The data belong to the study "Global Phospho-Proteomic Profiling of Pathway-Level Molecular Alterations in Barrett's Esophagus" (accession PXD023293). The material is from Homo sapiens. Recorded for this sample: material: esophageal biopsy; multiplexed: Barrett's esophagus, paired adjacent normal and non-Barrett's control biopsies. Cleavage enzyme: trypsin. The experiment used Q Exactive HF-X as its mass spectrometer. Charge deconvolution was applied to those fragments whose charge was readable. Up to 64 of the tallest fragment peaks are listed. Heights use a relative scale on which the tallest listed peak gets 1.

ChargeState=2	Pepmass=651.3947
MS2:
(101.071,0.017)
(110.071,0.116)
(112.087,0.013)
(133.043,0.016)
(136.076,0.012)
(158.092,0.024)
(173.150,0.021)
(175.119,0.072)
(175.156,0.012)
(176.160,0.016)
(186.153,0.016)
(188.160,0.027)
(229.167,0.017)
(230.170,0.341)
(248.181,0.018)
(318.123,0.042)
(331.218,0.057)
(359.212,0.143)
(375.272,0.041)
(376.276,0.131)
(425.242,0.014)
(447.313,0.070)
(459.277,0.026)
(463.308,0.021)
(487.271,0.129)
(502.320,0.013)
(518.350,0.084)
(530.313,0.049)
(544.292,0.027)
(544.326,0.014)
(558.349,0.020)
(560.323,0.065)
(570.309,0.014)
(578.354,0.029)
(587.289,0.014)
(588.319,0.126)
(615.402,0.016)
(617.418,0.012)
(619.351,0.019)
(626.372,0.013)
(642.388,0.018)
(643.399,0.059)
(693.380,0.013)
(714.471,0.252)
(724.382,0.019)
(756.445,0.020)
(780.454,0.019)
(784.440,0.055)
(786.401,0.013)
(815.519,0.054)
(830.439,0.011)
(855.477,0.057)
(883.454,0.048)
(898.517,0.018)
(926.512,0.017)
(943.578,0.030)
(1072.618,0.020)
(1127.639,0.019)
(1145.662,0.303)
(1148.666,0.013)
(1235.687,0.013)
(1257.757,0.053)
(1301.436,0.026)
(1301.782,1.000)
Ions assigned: 101.07 -> Q immonium, 230.17 -> intact tag, 331.22 -> a1, 359.21 -> b1, 376.28 -> y1, 447.31 -> y2, 459.28 -> a2, 487.27 -> b2, 518.35 -> y3, 560.32 -> a3, 570.31 -> b3-H2O, 588.32 -> b3, 617.42 -> y4, 642.39 -> p-H2O(2+), 714.47 -> y5, 756.45 -> a5, 784.44 -> b5, 815.52 -> y6, 855.48 -> b6, 898.52 -> a7, 926.51 -> b7, 943.58 -> y7, 1301.78 -> p
Shortlist: {"[TMT6plex]-EQTPVAAK[TMT6plex]": "very high, 99%"}
Modifications: a TMT 6/10/11-plex tag on the N-terminus and a TMT 6/10/11-plex tag on K8 | Molecular formula: C52[13C]8H102N12[15N]2O17 | Precursor error: -0.6 ppm | Cleavages seen: 7 of 7 | Observed mass: 1300.775 Da | Residues whose order the peaks leave open: none